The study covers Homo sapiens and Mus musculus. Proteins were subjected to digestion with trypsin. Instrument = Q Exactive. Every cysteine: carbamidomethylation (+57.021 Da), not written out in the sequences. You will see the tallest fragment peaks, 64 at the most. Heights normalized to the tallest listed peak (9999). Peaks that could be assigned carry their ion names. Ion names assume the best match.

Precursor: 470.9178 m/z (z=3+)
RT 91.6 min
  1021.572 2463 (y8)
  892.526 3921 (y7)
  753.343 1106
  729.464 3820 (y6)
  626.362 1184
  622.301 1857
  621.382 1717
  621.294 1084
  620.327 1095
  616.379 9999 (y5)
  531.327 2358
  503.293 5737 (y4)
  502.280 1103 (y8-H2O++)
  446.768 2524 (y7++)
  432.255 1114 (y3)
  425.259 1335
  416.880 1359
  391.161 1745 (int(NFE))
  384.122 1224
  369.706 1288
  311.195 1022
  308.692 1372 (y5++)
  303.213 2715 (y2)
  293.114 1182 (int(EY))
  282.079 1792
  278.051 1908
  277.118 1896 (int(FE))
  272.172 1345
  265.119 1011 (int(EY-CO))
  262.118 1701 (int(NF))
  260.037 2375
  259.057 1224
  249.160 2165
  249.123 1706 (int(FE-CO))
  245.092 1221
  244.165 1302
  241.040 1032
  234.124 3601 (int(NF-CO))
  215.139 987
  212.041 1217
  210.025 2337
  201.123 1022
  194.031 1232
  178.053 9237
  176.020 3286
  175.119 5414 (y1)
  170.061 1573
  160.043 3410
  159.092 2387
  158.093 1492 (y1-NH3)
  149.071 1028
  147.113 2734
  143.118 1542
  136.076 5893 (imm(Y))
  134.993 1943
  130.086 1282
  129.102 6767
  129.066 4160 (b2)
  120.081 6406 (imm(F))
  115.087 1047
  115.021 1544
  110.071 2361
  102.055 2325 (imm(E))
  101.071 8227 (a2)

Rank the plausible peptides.
GANFEYIIAEKR
Conf.: very high
Could also be: none

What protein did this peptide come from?
Enoyl-CoA hydratase, mitochondrial (ECHS1, P30084, Homo sapiens), residues 30 to 41.